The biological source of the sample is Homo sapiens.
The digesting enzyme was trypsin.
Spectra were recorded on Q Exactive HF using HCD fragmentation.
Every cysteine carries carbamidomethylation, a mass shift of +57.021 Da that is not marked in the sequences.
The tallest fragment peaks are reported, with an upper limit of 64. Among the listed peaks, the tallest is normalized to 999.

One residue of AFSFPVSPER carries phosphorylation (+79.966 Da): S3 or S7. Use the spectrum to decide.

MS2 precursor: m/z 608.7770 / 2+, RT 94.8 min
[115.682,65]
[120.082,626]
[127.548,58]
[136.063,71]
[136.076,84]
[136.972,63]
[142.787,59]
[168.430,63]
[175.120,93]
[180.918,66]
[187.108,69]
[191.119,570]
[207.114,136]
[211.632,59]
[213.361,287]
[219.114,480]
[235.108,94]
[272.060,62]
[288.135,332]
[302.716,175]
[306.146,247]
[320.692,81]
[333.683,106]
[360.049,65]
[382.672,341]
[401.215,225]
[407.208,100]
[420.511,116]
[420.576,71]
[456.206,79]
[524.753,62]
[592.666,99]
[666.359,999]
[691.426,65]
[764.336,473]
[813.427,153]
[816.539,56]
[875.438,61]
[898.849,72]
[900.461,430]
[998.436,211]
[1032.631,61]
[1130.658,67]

With the modification at S7, the peptide reads AFSFPVS[Phospho]PER. Looking at b_3 at 306.146, y_6 2+ at 382.672 and y_6 at 764.336, the match is with S7, not with S3.

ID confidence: secure
Peak annotations: 666.359: y_6-H3PO4, 120.082: immonium F, 191.119: a_2, 219.114: b_2, 764.336: y_6, 900.461: y_8-H3PO4, 382.672: y_6 2+, 288.135: b_3-H2O, 306.146: b_3, 401.215: y_3, 998.436: y_8, 813.427: y_7-H3PO4, 207.114: int FS-CO, 333.683: y_6-H3PO4 2+, 235.108: int FS, 175.120: y_1, 456.206: y_7 2+